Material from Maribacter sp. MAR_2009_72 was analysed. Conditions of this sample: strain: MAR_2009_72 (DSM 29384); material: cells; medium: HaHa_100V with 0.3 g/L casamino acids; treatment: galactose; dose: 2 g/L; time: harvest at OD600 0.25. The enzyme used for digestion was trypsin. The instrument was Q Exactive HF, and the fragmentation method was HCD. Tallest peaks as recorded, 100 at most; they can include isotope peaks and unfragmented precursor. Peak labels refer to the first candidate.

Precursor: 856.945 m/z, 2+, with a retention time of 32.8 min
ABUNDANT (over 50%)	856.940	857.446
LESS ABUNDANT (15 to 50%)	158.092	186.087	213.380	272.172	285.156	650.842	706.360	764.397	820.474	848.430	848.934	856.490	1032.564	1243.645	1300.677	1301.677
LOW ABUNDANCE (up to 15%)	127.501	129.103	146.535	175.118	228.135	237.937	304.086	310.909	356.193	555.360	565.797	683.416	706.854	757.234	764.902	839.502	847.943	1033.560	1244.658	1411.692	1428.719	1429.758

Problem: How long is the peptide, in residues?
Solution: 16 residues.

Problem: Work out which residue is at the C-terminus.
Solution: Residue: arginine (R).

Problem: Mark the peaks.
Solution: 175.118 is y1 +R, 272.172 is y2 +P, 555.360 is y5 +GLL, 683.416 is y6 +Q, 820.474 is y7 +H, 1032.564 is y9 +PD, 1243.645 is y11 +PN, 1300.677 is y12 +G, 650.842 is y12^2, 1428.719 is y13 +Q, 764.397 is y14^2 +V, 186.087 is b2 +NA, 285.156 is b3 +V, 1411.692 is y13-NH3, 706.360 is y13-NH3^2, 158.092 is a2, 847.943 is p-H2O^2, 848.430 is p-NH3^2, 856.940 is p^2, 228.135 is VQ internal, 356.193 is AVQG internal, 764.902 is y14^2 isotope, 848.934 is p-NH3^2 isotope, 857.446 is p^2 isotope, 1033.560 is y9 isotope, 1244.658 is y11 isotope, 1301.677 is y12 isotope

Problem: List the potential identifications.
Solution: NAVQGPNPDHQGLLPR
P(correct): 99%